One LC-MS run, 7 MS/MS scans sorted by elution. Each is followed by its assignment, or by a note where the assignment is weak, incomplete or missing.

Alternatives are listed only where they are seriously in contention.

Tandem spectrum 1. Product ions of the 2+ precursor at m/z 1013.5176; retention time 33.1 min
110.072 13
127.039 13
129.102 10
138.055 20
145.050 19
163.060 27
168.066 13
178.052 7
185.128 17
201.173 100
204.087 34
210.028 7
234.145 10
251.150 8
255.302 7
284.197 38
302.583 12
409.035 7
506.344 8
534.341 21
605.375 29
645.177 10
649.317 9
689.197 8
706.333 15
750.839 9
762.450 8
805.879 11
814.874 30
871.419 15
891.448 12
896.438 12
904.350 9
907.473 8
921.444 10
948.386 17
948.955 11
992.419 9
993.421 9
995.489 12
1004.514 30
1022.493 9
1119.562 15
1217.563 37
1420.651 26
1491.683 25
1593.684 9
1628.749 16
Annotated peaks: {"y(2)+ +SK": 234.15, "y(6)+": 649.32, "y(7)+ +G": 706.33, "y(9)+ +GK": 891.45, "y(11)+ +DL": 1119.56, "y(14)+ +GED": 1420.65, "y(15)+ +A": 1491.68, "y(16)+ +H": 1628.75, "y(16)++": 814.87, "y(17)++ +I": 871.42, "b(2)+ +AL": 185.13, "b(3)+ +V": 284.20, "b(5)+ +IH": 534.34, "b(6)+ +A": 605.38, "b(18)++": 896.44, "y(1)-H2O+": 129.10, "y(12)-NH3+": 1217.56, "y(16)-H2O++": 805.88, "a(5)+": 506.34, "precursor-NH3++": 1004.51, "IH internal": 251.15, "immonium H": 110.07}
ID: ALVIHAGEDDLGKGGKDDSK via the M+1 peak (very strong)

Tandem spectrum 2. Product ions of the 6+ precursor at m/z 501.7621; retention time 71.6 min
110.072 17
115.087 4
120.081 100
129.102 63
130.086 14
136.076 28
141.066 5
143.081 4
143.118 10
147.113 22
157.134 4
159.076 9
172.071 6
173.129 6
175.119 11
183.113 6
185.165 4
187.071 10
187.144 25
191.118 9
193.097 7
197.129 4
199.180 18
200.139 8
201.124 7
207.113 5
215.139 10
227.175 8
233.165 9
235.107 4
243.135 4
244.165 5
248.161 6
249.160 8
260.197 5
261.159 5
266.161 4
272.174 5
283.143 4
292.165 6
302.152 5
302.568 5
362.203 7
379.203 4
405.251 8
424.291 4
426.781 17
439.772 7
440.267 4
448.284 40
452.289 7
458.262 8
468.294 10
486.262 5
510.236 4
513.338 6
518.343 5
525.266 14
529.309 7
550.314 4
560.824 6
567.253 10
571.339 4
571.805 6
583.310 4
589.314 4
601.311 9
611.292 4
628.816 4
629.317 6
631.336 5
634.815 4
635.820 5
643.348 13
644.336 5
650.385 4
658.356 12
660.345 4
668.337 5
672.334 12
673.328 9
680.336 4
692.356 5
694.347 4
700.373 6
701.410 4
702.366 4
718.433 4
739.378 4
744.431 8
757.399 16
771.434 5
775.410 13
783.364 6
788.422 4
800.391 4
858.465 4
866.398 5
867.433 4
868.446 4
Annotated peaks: {"y(1)+ +K": 147.11, "y(5)+": 589.31, "y(6)+ +A": 660.35, "y(7)+ +P": 757.40, "y(7)++": 379.20, "y(11)++": 571.81, "y(12)++ +N": 628.82, "y(13)++ +F": 702.37, "y(24)+++": 867.43, "b(3)+ +IYK": 405.25, "b(4)+ +I": 518.34, "b(8)++": 458.26, "b(12)++": 692.36, "y(1)-H2O+": 129.10, "y(1)-NH3+": 130.09, "y(2)-H2O+": 266.16, "y(7)-H2O+": 739.38, "a(2)+": 249.16, "PASFAH internal": 611.29, "immonium H": 110.07, "immonium F": 120.08, "immonium Y": 136.08, "y(12)++ 13C": 629.32}
ID: IYKIPDGKPENQFAFNGEAKPASFAHK via the M+1 peak (strong)

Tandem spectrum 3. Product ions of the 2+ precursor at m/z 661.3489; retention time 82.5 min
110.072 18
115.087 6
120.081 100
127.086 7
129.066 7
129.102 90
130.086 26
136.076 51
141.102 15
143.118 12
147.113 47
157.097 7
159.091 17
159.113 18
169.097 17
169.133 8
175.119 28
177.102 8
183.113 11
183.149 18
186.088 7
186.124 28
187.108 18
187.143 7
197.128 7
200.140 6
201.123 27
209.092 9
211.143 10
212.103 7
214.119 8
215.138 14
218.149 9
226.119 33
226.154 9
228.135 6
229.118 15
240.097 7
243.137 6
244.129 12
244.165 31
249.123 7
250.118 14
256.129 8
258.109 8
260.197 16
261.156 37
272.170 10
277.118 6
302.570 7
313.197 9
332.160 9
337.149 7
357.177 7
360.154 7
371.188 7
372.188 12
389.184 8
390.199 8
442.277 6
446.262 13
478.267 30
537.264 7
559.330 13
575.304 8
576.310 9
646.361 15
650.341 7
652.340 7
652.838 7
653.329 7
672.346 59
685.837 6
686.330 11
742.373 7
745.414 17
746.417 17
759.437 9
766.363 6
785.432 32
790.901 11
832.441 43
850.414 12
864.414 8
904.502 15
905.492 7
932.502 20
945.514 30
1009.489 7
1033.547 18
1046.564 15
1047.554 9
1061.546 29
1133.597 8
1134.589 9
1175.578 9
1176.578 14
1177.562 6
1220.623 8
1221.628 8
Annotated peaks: {"y(1)+ +K": 147.11, "y(2)+ +N": 261.16, "y(3)+ +E": 390.20, "y(4)+ +F": 537.26, "y(5)+ +L": 650.34, "y(8)+ +PFD": 1009.49, "b(2)+ +(+57.02)-RV": 313.20, "b(5)+ +PFD": 672.35, "b(6)+ +L": 785.43, "b(7)+ +F": 932.50, "b(8)+ +E": 1061.55, "b(9)+ +N": 1175.58, "y(1)-H2O+": 129.10, "y(1)-NH3+": 130.09, "y(2)-NH3+": 244.13, "y(3)-H2O+": 372.19, "a(7)+": 904.50, "a(8)+": 1033.55, "precursor-H2O++": 652.34, "precursor-NH3++": 652.84, "PFD internal": 360.15, "immonium F": 120.08}
ID: (+57.02)-RVPFDLFENK (moderate)

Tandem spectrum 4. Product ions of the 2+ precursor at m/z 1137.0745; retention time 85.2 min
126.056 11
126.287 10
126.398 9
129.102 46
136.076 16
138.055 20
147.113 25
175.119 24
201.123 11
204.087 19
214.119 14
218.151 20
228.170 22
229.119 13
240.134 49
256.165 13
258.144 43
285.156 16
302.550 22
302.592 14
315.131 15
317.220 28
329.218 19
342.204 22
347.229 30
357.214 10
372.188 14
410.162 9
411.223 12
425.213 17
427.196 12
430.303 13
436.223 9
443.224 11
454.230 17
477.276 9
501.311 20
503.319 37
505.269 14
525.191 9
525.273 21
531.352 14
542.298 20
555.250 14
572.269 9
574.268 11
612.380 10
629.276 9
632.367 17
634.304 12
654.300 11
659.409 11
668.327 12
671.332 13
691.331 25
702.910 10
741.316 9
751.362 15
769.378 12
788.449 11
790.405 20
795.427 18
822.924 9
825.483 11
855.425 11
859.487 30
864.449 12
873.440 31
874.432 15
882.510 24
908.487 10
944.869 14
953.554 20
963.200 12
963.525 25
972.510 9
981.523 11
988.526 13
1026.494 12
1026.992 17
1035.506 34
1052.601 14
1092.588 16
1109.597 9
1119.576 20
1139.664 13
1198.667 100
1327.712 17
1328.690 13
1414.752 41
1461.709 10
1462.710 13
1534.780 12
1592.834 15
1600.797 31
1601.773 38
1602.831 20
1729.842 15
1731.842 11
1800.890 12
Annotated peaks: {"y(1)+ +K": 147.11, "y(2)+ +A": 218.15, "y(3)+ +V": 317.22, "y(4)+ +I": 430.30, "y(5)+ +T": 531.35, "y(6)+ +Q": 659.41, "y(7)+ +E": 788.45, "y(8)+ +A": 859.49, "y(9)+ +E": 988.53, "y(11)+ +PL": 1198.67, "y(12)+ +E": 1327.71, "y(13)+ +S": 1414.75, "y(15)+ +GE": 1600.80, "y(16)+ +E": 1729.84, "y(17)+ +A": 1800.89, "b(3)+ +VSA": 258.14, "b(4)+ +V": 357.21, "b(6)+ +NA": 542.30, "b(7)+ +E": 671.33, "y(1)-H2O+": 129.10, "y(2)-NH3+": 201.12, "b(3)-H2O+": 240.13, "b(5)-NH3+": 454.23, "b(6)-NH3+": 525.27, "b(7)-NH3+": 654.30, "a(4)+": 329.22, "AVN internal": 285.16, "NAE internal": 315.13, "SAVN internal": 372.19, "PLEA internal": 411.22, "PLEAEQ internal": 668.33}
ID: VSAVNAEGESEPLEAEQTIVAK via the M+2 peak (very strong)

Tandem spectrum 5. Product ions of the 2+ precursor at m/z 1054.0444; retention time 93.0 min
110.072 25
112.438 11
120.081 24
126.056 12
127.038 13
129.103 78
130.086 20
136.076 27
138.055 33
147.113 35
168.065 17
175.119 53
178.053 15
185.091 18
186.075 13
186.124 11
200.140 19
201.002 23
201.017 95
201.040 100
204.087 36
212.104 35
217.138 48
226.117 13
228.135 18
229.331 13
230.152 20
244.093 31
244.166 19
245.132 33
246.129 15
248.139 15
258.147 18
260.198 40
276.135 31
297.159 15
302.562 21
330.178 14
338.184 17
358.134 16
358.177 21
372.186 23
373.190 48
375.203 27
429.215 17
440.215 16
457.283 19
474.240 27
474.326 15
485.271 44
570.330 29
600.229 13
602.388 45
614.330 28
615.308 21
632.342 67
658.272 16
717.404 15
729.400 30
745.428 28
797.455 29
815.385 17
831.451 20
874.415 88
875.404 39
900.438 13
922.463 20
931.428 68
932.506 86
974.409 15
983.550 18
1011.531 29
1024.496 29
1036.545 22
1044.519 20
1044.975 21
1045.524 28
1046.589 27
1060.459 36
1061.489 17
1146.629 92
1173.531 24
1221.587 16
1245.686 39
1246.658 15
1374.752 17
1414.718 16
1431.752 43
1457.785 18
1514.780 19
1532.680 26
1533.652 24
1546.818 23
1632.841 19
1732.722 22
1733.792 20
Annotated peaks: {"y(1)+ +K": 147.11, "y(2)+ +L": 260.20, "y(4)+ +TI": 474.33, "y(6)+ +GA": 602.39, "y(7)+ +D": 717.40, "y(8)+ +N": 831.45, "y(9)+ +T": 932.51, "y(11)+ +TI": 1146.63, "y(12)+ +V": 1245.69, "y(13)+ +E": 1374.75, "y(14)+ +G": 1431.75, "y(16)+ +SN": 1632.84, "b(2)+ +MI": 245.13, "b(3)+ +Q": 373.19, "b(4)+ +T": 474.24, "b(10)+": 1061.49, "b(17)+": 1733.79, "y(1)-H2O+": 129.10, "y(1)-NH3+": 130.09, "y(14)-NH3+": 1414.72, "y(18)-H2O++": 922.46, "a(2)+": 217.14, "precursor-H2O++": 1044.52, "DGA internal": 244.09, "NDGA internal": 358.13}
ID: MIQTSNGEVTITNDGATILK via the M+1 peak (very strong)

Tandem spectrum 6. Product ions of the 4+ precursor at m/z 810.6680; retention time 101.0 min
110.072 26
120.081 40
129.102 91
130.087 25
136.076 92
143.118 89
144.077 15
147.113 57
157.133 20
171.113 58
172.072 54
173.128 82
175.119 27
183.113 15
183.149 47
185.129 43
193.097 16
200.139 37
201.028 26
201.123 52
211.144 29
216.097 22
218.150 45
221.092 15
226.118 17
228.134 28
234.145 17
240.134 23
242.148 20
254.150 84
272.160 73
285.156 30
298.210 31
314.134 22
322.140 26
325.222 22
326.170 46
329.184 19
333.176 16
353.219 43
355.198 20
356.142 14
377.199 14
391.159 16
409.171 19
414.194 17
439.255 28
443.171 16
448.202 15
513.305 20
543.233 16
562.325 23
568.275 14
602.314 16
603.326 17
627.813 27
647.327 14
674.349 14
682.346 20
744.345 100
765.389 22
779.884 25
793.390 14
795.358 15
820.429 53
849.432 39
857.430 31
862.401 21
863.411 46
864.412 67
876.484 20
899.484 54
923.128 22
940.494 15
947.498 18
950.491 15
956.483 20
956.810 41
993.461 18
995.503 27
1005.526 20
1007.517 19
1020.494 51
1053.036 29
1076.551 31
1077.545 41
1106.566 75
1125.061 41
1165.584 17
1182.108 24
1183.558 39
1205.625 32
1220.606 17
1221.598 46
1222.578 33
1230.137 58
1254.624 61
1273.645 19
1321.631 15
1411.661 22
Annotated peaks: {"y(1)+ +K": 147.11, "y(2)+ +A": 218.15, "y(3)+ +D": 333.18, "y(4)+ +D": 448.20, "y(8)+": 899.48, "y(11)+ +PEE": 1254.62, "y(11)++": 627.81, "y(18)++": 1053.04, "y(20)++ +GS": 1125.06, "y(22)++ +PL": 1230.14, "y(23)++ +S": 1273.65, "y(23)+++": 849.43, "y(26)+++ +TGY": 956.48, "b(2)+ +GI": 171.11, "b(3)+ +T": 272.16, "y(1)-H2O+": 129.10, "y(1)-NH3+": 130.09, "y(2)-H2O+": 200.14, "y(2)-NH3+": 201.12, "y(17)-H2O++": 995.50, "b(3)-H2O+": 254.15, "b(4)-H2O+": 353.22, "b(7)-H2O+": 674.35, "a(2)+": 143.12, "TGY internal": 322.14, "KPE internal": 355.20, "PEE internal": 356.14, "TGYS internal": 409.17, "immonium Y": 136.08, "y(26)+++ 13C": 956.81}
ID: GITVTGYSPLGSPDRPWAKPEEPQLLDDAK via the M+2 peak (strong)

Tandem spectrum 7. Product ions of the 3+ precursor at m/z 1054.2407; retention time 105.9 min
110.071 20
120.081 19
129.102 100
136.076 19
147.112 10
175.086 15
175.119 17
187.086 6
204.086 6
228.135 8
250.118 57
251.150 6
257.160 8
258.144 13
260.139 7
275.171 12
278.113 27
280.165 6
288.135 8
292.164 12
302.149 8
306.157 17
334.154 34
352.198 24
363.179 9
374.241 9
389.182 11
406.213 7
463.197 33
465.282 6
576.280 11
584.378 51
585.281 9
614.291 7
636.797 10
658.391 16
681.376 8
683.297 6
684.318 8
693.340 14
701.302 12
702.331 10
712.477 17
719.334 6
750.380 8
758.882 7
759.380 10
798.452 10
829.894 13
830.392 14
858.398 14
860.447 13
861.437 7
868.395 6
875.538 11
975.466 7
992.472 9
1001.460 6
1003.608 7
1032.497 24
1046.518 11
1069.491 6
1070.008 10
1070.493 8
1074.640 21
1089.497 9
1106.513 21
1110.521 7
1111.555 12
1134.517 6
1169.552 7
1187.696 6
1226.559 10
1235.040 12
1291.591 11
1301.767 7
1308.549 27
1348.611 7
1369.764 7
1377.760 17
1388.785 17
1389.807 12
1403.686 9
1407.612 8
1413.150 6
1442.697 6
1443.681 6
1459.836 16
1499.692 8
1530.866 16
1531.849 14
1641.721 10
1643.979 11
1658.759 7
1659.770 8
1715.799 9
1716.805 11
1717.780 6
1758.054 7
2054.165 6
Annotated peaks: {"y(1)+ +K": 147.11, "y(2)+ +Q": 275.17, "y(3)+ +V": 374.24, "y(5)+ +PL": 584.38, "y(6)+ +K": 712.48, "y(7)+ +Y": 875.54, "y(8)+ +Q": 1003.61, "y(9)+ +A": 1074.64, "y(10)+ +L": 1187.70, "y(11)+ +N": 1301.77, "y(12)+ +S": 1388.79, "y(13)+ +A": 1459.84, "y(14)+ +A": 1530.87, "y(15)+ +L": 1643.98, "y(19)+": 2054.17, "y(26)++": 1377.76, "b(2)+ +NY": 278.11, "b(3)+ +K": 406.21, "b(6)+ +PTD": 719.33, "b(9)+ +ATT": 992.47, "b(10)+ +N": 1106.51, "b(13)+ +PSL": 1403.69, "b(13)++": 702.33, "b(14)++ +I": 758.88, "y(1)-H2O+": 129.10, "y(2)-H2O+": 257.16, "y(2)-NH3+": 258.14, "b(3)-NH3+": 389.18, "b(10)-NH3+": 1089.50, "b(12)-H2O++": 636.80, "b(13)-H2O++": 693.34, "b(14)-NH3++": 750.38, "a(2)+": 250.12, "immonium Y": 136.08, "b(14)++ 13C": 759.38}
ID: NYKPTDATTNPSLILAASNLAQYKPLVQK via the M+1 peak (very strong)

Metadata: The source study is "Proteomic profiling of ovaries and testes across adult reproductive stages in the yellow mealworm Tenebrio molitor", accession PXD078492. The analysed material came from Tenebrio molitor. Conditions of this sample: material: ovary; time: 1 days post-eclosion. The digest was prepared with trypsin. Instrument used: Q Exactive HF. Fragmentation used: HCD.